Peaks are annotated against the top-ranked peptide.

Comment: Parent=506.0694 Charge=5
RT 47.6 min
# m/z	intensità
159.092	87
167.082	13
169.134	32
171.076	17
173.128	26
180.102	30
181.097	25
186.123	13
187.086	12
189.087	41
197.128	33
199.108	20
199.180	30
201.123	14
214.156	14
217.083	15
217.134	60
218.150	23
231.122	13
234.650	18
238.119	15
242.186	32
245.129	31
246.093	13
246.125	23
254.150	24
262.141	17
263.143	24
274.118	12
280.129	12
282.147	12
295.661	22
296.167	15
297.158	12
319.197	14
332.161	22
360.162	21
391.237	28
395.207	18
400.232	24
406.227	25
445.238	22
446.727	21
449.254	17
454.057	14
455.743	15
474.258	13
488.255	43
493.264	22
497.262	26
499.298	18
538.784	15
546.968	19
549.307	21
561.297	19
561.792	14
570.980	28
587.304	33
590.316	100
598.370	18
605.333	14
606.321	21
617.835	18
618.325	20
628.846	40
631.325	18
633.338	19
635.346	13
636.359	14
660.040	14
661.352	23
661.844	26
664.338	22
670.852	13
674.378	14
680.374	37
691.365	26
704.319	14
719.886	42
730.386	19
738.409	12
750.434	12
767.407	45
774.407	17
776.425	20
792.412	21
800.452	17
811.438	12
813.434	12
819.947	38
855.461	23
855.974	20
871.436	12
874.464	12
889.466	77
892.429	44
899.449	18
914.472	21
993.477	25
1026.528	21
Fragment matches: [(159.092, "immonium W"), (201.123, "y2-NH3"), (218.150, "y2"), (242.186, "b2"), (295.661, "y6++"), (319.197, "y3"), (406.227, "y4"), (445.238, "y9++"), (493.264, "y5"), (546.968, "y15+++"), (590.316, "y6"), (606.321, "y11++"), (631.325, "b6"), (661.352, "y12-H2O++"), (661.844, "y12-NH3++"), (691.365, "y7"), (719.886, "y13++"), (774.407, "y8-H2O"), (776.425, "y14++"), (792.412, "y8"), (811.438, "y15-NH3++"), (819.947, "y15++"), (855.461, "y16++"), (889.466, "y9"), (1026.528, "y10")]
Peptide call: IKNMGSWASLVQK(cam)HPTTPSSTAK
Confidence: fair, 75%
Runners-up: IKNMGSWASLVQKH(cam)PTTPSSTAK (speculative, 10%)
The fragments leave the site open.
From protein: Bromodomain-containing protein 4 (BRD4, O60885) | Location: 1196-1218 | Taxon: Homo sapiens | Measured neutral mass: 2525.311 Da

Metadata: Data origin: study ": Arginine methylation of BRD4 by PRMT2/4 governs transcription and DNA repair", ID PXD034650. Taxon: Homo sapiens. The sample: strain: HEK293T; material: Myc-BRD4 immunoprecipitate gel band; genotype: overexpression of Myc-BRD4. enzyme=trypsin. Spectra were recorded on Orbitrap Fusion Lumos using HCD fragmentation.